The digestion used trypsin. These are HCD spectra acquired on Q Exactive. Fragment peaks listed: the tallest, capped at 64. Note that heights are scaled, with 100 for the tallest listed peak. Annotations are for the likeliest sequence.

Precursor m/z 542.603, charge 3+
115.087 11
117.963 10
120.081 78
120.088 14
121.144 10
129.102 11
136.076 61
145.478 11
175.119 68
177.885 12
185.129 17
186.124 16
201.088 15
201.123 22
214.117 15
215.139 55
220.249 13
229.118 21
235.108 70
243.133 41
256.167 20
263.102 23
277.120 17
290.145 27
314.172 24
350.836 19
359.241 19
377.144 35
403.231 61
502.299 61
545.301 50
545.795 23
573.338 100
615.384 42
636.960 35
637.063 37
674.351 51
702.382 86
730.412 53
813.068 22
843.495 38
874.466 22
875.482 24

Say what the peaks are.
y1 +R	175.119
y2 +D	290.145
y3 +L	403.231
y4 +V	502.299
y5 +A	573.338
y6 +E	702.382
b2 +DF	263.102
b3 +N	377.144
a2	235.108
int. NV-28	186.124
int. EA	201.088
int. LD-28	201.123
int. NV	214.117
int. IE-28	215.139
int. LD	229.118
int. IE	243.133
int. IEA	314.172
immonium F	120.081
immonium Y	136.076

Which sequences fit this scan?
DFNVGDYIEAVLDR (0.99)